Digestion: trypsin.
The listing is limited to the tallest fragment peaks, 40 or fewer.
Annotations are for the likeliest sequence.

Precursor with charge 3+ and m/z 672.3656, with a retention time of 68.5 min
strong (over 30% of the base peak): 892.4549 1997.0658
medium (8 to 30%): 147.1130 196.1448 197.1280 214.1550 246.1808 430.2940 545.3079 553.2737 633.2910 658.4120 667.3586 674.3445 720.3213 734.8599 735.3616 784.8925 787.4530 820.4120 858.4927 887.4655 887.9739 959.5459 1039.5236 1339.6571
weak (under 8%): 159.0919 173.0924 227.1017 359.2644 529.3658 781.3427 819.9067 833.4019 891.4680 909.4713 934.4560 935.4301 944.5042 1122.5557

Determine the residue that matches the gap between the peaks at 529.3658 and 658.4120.
Gap: 129.0462 | Match: glutamate (E) | Residue mass: 129.0426

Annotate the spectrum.
- y1, 147.1130
- internal TA, 173.0924
- a2, 214.1550
- internal PE, 227.1017
- y2, 246.1808
- y3, 359.2644
- y4, 430.2940
- y5, 529.3658
- b5-NH3, 553.2737
- y6, 658.4120
- b13-H2O++, 734.8599
- b13-NH3++, 735.3616
- b14-NH3++, 784.8925
- y7, 787.4530
- b15-H2O++, 819.9067
- b15-NH3++, 820.4120
- y8, 858.4927
- y16++, 887.4655
- b8-H2O, 891.4680
- b8-NH3, 892.4549
- b8, 909.4713
- y9, 959.5459
- b9-NH3, 1039.5236
- b12-H2O, 1339.6571

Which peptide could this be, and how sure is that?
  QLGDRLPEFTAEEVALVK (prob. 0.99)